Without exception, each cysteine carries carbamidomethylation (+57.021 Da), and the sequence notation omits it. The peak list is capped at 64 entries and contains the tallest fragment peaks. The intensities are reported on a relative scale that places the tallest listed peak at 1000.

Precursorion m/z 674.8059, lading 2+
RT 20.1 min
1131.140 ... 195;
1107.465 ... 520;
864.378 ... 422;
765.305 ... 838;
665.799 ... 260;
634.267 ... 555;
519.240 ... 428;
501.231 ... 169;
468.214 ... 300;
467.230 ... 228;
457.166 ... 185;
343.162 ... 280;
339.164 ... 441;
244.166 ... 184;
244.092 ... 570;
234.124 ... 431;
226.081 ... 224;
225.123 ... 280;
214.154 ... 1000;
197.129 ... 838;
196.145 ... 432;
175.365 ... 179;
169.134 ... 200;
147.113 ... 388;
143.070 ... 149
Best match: QINEVMDENEK (secure)
Modified residues: none
Formula: C54H89N15O23S
Precursor error: -0.3 ppm
Backbone bonds with an ion: 6 of 10
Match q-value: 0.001
Residues the ladder does not order: Q1-I2, N3-E4, E8-E10
Ions assigned:
1131.140 ... 195 none;
1107.465 ... 520 y9;
864.378 ... 422 y7;
765.305 ... 838 y6;
665.799 ... 260 precursor-18^2;
634.267 ... 555 y5;
519.240 ... 428 y4;
501.231 ... 169 y4-18;
468.214 ... 300 b4-17;
467.230 ... 228 b4-18;
457.166 ... 185 none;
343.162 ... 280 int(NEV);
339.164 ... 441 b3-17;
244.166 ... 184 none;
244.092 ... 570 int(NE);
234.124 ... 431 none;
226.081 ... 224 int(NE-18);
225.123 ... 280 b2-17;
214.154 ... 1000 a2;
197.129 ... 838 none;
196.145 ... 432 none;
175.365 ... 179 none;
169.134 ... 200 none;
147.113 ... 388 y1;
143.070 ... 149 none

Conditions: Recorded for this sample: organism: Plasmodium falciparum. The peptides result from digestion with trypsin. How were the ions fragmented? By HCD.